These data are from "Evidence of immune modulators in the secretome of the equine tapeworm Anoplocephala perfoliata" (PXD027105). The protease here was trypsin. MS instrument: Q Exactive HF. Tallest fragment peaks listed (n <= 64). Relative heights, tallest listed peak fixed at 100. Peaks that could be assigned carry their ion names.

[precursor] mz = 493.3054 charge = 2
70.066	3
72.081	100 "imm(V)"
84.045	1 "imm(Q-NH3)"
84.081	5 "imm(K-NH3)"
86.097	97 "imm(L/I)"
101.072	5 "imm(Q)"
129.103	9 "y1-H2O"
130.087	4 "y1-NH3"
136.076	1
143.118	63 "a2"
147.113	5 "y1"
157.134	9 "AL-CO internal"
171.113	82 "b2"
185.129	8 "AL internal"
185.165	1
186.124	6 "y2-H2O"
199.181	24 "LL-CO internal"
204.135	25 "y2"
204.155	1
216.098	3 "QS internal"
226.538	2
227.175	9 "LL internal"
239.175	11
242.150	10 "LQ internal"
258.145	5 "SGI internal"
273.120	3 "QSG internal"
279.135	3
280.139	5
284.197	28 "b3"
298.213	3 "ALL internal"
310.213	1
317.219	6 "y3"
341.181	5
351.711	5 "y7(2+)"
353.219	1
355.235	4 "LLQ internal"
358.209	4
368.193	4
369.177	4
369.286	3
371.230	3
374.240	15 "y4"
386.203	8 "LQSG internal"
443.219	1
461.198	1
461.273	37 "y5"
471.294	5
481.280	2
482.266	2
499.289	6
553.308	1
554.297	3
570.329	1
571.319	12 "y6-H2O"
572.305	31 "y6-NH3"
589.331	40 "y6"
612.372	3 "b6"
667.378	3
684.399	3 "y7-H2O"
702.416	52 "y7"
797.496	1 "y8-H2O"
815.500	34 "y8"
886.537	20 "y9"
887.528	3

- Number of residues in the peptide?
  Residue count: 10.

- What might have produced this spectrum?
  VALLQSGIGK - 0.99

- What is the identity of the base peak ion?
  That's imm(V) at m/z 72.081, in other words the immonium ion of valine.

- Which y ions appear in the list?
  y1, y2, y3, y4, y5, y6, y7, y8 and y9.

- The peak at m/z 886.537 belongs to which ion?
  It is y9 at m/z 886.537: the last 9 residues (ALLQSGIGK), charge 1+.

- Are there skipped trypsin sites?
  Zero missed sites.